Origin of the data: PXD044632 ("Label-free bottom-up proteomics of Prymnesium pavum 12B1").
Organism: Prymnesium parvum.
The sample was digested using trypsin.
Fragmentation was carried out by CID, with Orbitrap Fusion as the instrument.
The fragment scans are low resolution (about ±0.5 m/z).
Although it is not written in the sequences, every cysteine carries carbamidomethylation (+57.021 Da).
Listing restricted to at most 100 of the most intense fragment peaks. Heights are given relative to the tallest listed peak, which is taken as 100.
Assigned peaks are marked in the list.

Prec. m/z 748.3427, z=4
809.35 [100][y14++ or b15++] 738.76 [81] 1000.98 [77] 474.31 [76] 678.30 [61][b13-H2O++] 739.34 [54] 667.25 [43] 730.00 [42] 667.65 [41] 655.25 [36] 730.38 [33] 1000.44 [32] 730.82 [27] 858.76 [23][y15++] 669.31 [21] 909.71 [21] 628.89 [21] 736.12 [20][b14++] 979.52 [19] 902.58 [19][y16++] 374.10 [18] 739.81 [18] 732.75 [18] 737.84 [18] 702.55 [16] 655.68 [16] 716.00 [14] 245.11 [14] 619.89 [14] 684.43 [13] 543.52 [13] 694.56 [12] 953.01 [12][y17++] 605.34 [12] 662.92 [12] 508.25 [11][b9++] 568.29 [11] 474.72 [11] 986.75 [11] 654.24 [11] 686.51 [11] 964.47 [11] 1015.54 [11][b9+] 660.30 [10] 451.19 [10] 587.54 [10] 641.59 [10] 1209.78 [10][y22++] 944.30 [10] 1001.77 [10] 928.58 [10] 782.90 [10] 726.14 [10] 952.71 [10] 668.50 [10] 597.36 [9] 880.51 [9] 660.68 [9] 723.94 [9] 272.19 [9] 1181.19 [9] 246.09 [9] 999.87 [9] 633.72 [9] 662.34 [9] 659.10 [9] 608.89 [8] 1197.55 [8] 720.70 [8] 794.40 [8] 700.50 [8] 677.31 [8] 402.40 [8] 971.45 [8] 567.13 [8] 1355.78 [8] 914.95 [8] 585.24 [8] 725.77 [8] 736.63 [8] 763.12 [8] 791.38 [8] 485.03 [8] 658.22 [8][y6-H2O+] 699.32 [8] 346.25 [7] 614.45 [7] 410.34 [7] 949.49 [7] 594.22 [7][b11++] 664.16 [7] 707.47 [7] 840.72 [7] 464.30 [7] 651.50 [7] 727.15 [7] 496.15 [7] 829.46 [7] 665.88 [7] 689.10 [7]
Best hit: ARTDEEIEAATSVPM[Oxidation]SELRDPEADDAR
Confidence: fairly confident, 90%
Not ruled out: nothing close
Mods: oxidation on M15
Chemical formula: C120H196N36O51S
Precursor error: -5.1 ppm
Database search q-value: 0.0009
Protein match: Cytochrome b-c1 complex subunit Rieske, mitochondrial (AB1Y20_000785, A0AB34KBF1)
Precursor neutral mass: 2989.342 Da